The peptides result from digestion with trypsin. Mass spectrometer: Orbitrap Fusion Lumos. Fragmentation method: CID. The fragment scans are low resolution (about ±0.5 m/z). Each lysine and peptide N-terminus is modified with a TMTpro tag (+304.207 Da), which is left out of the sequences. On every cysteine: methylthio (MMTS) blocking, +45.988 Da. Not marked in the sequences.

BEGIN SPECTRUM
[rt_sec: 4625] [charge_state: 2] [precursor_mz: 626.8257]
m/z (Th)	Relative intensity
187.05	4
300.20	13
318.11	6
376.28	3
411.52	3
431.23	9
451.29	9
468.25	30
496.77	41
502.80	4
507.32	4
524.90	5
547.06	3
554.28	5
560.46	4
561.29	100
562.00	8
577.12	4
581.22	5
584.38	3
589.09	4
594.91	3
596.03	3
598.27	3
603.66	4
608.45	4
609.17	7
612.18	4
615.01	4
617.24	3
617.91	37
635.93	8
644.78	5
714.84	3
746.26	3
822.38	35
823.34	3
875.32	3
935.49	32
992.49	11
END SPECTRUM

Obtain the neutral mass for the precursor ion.
1251.637 Da, from (m/z − 1.00728) × 2.

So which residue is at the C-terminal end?
That is leucine or isoleucine (L/I).

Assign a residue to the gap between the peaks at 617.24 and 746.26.
Between the peaks lies a gap of 129.02, matching glutamate (E), for which the residue mass is 129.04.

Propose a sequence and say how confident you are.
AMEGELGEL
Estimated confidence: firm
Other possibilities: none

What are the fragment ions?
ion	m/z
precursor-H2O^2	617.91
b5	822.38
b6	935.49
y3-H2O	300.20
b7	992.49
y4	431.23
y3	318.11
b2	507.32
a3	608.45
b1	376.28
y6	617.24
y7	746.26
b5 13C	823.34

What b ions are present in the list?
b1, b2, b5, b6 and b7.

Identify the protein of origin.
Vacuolar ATPase assembly protein VMA12 (VMA12, Q8N511), residues 200 to 208.